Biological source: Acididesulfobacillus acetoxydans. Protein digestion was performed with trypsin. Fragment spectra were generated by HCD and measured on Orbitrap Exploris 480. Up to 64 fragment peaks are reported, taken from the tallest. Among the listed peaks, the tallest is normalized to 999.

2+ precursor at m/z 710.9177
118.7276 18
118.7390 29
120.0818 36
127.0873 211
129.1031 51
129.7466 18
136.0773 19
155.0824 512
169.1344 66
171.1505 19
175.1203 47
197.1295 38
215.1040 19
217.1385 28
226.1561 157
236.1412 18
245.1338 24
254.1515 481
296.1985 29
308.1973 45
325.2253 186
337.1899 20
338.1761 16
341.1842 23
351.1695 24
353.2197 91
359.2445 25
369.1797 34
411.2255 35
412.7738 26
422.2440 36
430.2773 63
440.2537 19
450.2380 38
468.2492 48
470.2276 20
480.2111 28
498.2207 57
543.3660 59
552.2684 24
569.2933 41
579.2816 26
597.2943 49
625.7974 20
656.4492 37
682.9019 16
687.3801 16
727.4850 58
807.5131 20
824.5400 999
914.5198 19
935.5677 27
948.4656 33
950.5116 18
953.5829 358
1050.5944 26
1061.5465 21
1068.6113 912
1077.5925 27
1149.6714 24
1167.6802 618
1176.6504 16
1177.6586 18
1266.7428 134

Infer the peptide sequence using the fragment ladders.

The precursor sits at m/z 710.9177 with charge 2+, so the neutral mass is 1419.821 Da.

y fragments, read from the C-terminus, starting with one water and one proton (19.018):
y1 175.1203: +156.1025 = R
y3 359.2445: +184.1242 = a gap (could be A + L/I, in either order)
y4 430.2773: +71.0328 = A
y5 543.3660: +113.0887 = L/I
y6 656.4492: +113.0832 = L/I
y7 727.4850: +71.0358 = A
y8 824.5400: +97.0550 = P
y9 953.5829: +129.0429 = E
y10 1068.6113: +115.0284 = D
y11 1167.6802: +99.0689 = V
y12 1266.7428: +99.0626 = V
The whole peptide (MH+) lies 154.09 above the last y ion, matching a gap (could be G + P, in either order)

Series: b; read from: N-terminus; start: a proton (1.007):
b2 155.0824: +154.0751 = a gap (could be G + P, in either order)
b3 254.1515: +99.0691 = V
b4 353.2197: +99.0682 = V
b5 468.2492: +115.0295 = D
b6 597.2943: +129.0451 = E

Partial sequence: (154.0751 Da)VVDEPALLA(184.1242 Da)R. Mass does not tell L from I, so L stands for either.

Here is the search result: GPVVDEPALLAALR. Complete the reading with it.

GP accounts for the 154.0751 gap (calc. 154.074).
AL accounts for the 184.1242 gap (calc. 184.121).
Peptide mass: 1419.809 Da (calculated).

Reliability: 0.99
Ion assignments: 127.0873: a2; 155.0824: b2; 169.1344: int PV-CO; 175.1203: y1; 197.1295: int PV; 215.1040: int VD; 226.1561: a3; 236.1412: b3-H2O; 254.1515: b3; 296.1985: int PVV; 325.2253: a4; 353.2197: b4; 359.2445: y3; 411.2255: int PVVD; 412.7738: y8^2; 430.2773: y4; 440.2537: a5; 450.2380: b5-H2O; 468.2492: b5; 543.3660: y5; 569.2933: a6; 579.2816: b6-H2O; 597.2943: b6; 656.4492: y6; 727.4850: y7; 807.5131: y8-NH3; 824.5400: y8; 935.5677: y9-H2O; 953.5829: y9; 1050.5944: y10-H2O; 1068.6113: y10; 1149.6714: y11-H2O; 1167.6802: y11; 1266.7428: y12